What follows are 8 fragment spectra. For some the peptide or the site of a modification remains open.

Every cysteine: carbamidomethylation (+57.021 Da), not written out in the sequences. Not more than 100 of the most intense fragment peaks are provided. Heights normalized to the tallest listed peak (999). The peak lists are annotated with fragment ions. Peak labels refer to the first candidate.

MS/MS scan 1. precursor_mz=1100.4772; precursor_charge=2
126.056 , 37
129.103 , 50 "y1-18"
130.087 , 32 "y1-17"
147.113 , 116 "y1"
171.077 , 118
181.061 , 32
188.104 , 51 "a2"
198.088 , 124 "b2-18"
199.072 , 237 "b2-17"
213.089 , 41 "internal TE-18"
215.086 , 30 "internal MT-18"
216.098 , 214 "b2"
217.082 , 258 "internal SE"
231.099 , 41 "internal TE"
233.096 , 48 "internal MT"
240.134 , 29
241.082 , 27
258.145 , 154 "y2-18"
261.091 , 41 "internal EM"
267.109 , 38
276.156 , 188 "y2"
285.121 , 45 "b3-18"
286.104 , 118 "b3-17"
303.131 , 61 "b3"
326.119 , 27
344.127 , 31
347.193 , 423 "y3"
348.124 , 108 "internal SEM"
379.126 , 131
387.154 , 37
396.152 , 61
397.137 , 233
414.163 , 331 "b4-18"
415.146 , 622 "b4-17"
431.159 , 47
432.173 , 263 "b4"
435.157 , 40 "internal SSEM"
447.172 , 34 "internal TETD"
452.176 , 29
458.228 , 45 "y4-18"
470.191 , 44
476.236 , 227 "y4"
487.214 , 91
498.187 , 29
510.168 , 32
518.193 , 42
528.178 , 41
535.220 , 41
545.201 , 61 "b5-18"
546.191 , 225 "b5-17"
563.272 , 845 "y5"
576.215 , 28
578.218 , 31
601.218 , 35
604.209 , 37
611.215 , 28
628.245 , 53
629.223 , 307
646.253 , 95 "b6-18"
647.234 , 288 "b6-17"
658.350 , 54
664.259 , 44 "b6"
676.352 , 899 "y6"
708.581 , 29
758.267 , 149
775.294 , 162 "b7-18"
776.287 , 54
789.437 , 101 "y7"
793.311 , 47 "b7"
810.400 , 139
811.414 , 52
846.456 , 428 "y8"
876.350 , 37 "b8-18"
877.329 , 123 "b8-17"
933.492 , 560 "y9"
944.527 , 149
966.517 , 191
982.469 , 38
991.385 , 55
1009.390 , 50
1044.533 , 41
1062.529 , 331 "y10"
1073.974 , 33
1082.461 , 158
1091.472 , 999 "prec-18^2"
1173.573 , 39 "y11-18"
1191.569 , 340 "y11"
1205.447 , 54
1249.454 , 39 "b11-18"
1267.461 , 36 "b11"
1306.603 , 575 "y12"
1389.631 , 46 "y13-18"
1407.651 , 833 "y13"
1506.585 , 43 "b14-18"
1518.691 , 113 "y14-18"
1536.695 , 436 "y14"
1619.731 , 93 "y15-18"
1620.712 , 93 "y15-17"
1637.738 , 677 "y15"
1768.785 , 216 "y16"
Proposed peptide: QSSEMTETDEESGILSEAEK
Certainty: confident
Calculated monoisotopic mass: 2198.9373 Da

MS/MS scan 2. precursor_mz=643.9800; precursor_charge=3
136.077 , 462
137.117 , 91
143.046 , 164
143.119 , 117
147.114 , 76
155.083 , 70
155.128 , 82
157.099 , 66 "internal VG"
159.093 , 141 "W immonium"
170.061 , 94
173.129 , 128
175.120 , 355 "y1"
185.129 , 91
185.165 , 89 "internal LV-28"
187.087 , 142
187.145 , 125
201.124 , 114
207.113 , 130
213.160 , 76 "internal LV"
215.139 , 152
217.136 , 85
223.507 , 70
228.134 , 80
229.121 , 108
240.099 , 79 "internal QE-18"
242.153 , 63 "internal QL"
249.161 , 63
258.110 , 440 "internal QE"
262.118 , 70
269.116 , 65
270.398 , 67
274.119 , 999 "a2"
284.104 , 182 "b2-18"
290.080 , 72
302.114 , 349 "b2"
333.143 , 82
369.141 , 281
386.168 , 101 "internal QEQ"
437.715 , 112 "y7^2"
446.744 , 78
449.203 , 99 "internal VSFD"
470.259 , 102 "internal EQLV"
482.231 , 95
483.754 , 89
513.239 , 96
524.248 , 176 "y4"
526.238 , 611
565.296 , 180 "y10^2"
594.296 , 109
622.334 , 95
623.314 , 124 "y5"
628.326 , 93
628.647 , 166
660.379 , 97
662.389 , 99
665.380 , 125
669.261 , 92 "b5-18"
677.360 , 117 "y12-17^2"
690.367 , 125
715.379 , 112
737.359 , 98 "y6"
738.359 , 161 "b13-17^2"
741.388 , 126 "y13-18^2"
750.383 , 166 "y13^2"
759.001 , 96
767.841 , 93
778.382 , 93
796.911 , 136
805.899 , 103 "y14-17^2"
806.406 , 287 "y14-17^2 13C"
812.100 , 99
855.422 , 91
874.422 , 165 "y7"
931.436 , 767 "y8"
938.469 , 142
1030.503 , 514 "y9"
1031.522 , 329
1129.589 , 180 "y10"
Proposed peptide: DWQEQLVVGHNVSFDR via the M+1 peak
Certainty: likely
Other contenders: DWQ(deam)EQLVVGHNVSFDR (unlikely)

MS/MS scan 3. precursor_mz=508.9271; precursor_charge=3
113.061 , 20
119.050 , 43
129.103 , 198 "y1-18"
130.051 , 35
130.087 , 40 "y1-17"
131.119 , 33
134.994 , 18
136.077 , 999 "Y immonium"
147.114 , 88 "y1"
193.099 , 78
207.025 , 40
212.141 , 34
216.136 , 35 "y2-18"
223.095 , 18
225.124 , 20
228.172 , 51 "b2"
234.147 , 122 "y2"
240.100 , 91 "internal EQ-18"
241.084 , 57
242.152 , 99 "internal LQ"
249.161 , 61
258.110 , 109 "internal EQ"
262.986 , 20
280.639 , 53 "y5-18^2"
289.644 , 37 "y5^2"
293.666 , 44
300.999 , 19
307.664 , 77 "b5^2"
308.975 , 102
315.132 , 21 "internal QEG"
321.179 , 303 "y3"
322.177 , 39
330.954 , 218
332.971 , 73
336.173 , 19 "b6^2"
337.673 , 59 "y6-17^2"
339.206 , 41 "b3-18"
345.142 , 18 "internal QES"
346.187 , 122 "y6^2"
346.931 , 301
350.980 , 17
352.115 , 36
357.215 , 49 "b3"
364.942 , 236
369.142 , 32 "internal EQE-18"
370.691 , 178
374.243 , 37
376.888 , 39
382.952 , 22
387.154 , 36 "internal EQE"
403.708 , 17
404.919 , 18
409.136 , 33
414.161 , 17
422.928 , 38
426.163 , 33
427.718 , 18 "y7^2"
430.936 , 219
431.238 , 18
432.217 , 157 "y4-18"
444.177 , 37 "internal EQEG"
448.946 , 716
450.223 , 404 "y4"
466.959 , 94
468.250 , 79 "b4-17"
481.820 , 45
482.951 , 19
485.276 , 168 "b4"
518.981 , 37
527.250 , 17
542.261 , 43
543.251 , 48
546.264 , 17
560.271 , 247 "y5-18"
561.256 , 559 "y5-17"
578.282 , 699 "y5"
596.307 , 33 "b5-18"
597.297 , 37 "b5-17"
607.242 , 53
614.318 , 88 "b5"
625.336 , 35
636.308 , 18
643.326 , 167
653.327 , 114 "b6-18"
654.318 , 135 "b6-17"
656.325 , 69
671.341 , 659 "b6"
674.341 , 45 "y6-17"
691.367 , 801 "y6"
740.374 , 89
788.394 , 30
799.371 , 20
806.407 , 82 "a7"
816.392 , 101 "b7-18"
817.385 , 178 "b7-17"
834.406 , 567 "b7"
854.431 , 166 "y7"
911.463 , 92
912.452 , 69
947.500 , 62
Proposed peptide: KVEQEGYLQESSK
Certainty: confident
Calculated monoisotopic mass: 1523.7468 Da

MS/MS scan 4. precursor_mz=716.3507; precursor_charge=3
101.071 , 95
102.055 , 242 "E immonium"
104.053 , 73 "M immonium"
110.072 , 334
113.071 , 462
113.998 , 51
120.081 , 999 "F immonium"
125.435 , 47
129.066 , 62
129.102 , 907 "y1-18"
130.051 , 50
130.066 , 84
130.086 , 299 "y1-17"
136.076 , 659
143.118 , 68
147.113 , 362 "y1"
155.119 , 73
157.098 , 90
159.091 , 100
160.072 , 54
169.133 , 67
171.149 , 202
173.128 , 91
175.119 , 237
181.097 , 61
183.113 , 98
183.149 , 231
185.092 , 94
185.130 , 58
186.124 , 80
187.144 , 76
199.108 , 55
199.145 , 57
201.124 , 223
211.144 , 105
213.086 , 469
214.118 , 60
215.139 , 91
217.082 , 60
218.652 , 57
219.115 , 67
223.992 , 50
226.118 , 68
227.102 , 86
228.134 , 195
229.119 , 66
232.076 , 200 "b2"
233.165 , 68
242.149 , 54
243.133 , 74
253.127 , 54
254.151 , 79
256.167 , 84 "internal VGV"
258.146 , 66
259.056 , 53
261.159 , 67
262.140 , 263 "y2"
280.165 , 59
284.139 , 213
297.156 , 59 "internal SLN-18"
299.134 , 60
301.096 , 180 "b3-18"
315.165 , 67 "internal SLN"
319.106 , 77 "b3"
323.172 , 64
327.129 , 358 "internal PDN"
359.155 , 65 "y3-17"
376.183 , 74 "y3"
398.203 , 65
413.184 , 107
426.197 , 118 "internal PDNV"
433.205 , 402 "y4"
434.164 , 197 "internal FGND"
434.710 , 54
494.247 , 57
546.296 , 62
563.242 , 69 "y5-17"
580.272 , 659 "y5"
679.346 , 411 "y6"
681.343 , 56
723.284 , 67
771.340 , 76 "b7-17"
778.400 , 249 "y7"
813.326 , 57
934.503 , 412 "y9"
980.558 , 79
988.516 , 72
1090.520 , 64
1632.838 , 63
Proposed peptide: (carb)-GMSLNLEPDNVGVVVFGNDK
Certainty: confident
Calculated monoisotopic mass: 2146.0365 Da

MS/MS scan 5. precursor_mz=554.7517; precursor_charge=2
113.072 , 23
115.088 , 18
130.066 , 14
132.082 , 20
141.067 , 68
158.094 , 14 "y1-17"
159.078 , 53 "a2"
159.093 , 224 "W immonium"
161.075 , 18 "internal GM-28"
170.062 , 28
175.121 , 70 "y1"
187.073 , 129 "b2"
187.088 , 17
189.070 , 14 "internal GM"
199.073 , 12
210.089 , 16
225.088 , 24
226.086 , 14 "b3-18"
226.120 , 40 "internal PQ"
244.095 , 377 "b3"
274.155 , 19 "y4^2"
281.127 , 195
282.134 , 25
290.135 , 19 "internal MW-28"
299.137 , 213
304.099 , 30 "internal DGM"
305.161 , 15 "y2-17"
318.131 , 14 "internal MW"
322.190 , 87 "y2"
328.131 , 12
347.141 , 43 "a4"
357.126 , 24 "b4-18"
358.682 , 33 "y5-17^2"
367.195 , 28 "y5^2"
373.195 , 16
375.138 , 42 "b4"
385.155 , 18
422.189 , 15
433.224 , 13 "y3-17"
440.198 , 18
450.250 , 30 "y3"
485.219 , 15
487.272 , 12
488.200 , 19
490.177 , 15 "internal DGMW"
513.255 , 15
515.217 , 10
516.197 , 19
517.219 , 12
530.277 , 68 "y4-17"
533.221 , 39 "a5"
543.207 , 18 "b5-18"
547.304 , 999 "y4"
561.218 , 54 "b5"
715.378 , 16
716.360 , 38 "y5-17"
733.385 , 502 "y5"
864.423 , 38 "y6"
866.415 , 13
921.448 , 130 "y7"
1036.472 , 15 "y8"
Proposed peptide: ADGMWPQFR via the M+1 peak
Certainty: probable
Calculated monoisotopic mass: 1106.4967 Da

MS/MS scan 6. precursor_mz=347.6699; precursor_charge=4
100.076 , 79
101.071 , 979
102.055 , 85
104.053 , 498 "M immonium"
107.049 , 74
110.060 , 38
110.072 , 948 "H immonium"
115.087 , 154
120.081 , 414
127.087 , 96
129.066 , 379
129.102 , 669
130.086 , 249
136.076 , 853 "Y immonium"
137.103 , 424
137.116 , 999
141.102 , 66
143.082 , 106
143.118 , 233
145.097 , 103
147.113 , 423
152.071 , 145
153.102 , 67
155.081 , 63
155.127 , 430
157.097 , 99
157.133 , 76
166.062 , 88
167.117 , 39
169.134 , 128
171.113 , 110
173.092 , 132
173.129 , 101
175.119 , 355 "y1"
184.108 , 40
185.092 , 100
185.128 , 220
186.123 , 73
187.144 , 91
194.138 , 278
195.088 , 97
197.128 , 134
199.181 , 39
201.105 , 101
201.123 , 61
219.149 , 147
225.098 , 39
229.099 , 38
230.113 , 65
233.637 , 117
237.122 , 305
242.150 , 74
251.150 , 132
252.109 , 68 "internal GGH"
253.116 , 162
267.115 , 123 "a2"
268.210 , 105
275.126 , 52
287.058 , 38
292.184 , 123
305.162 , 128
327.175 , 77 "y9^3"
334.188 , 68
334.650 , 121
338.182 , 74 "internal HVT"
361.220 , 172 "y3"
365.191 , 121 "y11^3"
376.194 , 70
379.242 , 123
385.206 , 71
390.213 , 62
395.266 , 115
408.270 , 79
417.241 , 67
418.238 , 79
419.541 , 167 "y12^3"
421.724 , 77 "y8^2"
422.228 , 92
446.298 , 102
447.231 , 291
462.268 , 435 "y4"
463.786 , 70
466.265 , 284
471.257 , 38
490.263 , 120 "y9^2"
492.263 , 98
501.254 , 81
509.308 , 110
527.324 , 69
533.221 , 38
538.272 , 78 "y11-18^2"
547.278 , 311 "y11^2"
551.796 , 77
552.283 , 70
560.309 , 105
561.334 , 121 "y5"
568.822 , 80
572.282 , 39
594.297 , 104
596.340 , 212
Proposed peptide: MYGGHGSHVTSVR
Certainty: confident
Calculated monoisotopic mass: 1386.6463 Da

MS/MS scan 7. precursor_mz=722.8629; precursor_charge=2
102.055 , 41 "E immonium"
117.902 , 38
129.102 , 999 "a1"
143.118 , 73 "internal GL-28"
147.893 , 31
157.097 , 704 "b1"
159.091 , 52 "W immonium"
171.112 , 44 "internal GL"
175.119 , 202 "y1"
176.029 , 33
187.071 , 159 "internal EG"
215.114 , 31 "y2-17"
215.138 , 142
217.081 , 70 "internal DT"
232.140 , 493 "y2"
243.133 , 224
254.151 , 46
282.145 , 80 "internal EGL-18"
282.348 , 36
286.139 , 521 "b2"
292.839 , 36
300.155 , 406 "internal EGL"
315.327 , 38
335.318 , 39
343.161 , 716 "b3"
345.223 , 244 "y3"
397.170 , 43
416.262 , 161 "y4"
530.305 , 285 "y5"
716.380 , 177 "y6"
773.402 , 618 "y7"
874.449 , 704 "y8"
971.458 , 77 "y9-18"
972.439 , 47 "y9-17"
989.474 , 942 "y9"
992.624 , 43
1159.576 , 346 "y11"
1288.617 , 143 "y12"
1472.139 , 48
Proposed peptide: (carb)-LEGLDTGWNALGR
Certainty: confident
Calculated monoisotopic mass: 1443.7106 Da

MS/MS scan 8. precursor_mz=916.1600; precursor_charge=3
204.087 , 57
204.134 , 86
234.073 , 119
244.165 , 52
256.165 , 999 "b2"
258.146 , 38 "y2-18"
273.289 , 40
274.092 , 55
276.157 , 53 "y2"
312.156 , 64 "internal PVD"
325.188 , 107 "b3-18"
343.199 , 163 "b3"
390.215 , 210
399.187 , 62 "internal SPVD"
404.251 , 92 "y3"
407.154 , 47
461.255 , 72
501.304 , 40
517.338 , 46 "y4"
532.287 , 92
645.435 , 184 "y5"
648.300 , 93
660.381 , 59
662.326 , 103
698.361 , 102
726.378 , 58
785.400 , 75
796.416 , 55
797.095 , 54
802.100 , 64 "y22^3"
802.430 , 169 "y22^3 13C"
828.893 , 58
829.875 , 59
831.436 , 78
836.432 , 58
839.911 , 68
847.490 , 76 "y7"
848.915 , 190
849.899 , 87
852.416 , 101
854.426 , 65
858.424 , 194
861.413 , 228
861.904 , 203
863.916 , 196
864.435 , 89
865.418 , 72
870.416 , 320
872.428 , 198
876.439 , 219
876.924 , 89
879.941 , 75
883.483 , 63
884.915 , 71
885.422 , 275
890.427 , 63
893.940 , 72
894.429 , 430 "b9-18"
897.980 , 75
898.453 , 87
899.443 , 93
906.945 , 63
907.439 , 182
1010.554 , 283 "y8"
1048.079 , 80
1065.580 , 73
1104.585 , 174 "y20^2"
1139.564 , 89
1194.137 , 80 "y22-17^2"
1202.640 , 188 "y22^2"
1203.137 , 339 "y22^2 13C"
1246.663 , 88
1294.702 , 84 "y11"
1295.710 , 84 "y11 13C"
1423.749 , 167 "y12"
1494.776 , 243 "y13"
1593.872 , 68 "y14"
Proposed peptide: (carb)-VLSPVDSGNKLVAEGNLYSDKIKEK
Certainty: confident
Calculated monoisotopic mass: 2745.4549 Da

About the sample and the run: Sample species: Homo sapiens. Protease for the digest: trypsin. The fragmentation method was HCD.